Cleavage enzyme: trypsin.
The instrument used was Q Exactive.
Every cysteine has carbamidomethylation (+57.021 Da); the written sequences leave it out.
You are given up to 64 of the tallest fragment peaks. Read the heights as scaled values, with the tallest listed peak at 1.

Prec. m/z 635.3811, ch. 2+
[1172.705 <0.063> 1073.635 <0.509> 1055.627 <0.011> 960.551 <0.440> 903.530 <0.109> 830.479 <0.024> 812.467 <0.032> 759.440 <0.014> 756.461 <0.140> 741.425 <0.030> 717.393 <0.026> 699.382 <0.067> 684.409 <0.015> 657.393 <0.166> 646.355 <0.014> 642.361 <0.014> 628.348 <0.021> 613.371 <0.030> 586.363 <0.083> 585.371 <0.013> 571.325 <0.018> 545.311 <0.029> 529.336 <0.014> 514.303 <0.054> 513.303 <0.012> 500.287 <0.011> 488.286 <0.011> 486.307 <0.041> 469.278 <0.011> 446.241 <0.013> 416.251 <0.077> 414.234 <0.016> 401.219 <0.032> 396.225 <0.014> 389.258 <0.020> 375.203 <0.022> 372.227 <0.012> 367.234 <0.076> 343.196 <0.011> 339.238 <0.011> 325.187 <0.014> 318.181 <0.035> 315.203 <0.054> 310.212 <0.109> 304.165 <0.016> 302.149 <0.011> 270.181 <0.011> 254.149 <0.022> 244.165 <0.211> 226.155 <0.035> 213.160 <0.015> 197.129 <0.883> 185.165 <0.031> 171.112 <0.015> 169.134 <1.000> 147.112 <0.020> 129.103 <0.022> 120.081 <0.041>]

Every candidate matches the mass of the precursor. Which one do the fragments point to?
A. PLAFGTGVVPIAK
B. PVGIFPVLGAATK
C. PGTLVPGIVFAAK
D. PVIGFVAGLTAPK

It is D, PVIGFVAGLTAPK.

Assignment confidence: secure
Explained peaks:
- a2, 169.134
- b2, 197.129
- y11, 1073.635
- y10, 960.551
- y2, 244.165
- y7, 657.393
- y8, 756.461
- b3, 310.212
- y9, 903.530
- y4, 416.251
- b4, 367.234
- y12, 1172.705
- y3, 315.203
- b5, 514.303
- immonium F, 120.081
- a5, 486.307
- y2-H2O, 226.155
- IGF internal, 318.181
- VI-CO internal, 185.165
- b8, 741.425
- b6, 613.371
- y1-H2O, 129.103
- GFVA internal, 375.203
- y1, 147.112
- GFV internal, 304.165
- IG internal, 171.112
- b7, 684.409
- VI internal, 213.160
- y5, 529.336
- VIG internal, 270.181
- y11-H2O, 1055.627
- AGLT internal, 343.196
- a4, 339.238